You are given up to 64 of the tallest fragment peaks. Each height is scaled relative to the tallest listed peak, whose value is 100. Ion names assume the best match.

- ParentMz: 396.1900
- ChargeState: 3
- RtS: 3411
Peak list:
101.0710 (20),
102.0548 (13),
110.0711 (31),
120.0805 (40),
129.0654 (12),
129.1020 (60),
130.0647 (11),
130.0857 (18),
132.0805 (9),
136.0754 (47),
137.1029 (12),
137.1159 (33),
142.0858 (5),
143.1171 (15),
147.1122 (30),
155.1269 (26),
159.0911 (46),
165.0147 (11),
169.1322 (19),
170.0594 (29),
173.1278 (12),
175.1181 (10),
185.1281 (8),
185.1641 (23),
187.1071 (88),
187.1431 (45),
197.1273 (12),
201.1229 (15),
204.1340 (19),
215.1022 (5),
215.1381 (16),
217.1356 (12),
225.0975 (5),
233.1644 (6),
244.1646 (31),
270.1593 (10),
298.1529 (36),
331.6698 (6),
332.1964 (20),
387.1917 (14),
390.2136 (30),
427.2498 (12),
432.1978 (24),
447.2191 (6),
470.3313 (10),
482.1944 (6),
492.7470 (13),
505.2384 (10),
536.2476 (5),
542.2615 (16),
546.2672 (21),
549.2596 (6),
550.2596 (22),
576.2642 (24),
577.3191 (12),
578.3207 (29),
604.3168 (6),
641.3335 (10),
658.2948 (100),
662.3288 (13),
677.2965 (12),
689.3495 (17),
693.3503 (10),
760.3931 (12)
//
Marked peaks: 147.1122 is y1 +K | 204.1340 is y2 +G | 390.2136 is y3 +W | 505.2384 is y4 +D | 760.3931 is y7 +AAI | 492.7470 is y9²⁺ +SH | 550.2596 is y10²⁺ +N[Deamidated] | 129.1020 is y1-H2O | 130.0857 is y1-NH3 | 187.1071 is y2-NH3 | 110.0711 is immonium H | 159.0911 is immonium W
Peptide: SN[Deamidated]SHAAIDWGK
Confidence: 75%
Next best: SNSHAAIDWGK picked at isotope +1 (15%)
Protein match: Transcription elongation factor SPT6 (SUPT6H, Q7KZ85); Residues: 1666-1676

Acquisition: The sample derives from Homo sapiens. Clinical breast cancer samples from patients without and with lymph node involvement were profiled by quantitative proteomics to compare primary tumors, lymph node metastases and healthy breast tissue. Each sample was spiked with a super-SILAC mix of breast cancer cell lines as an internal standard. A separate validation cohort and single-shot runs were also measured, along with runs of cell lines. The protein sample was treated with trypsin for digestion. Spectra were acquired by HCD fragmentation.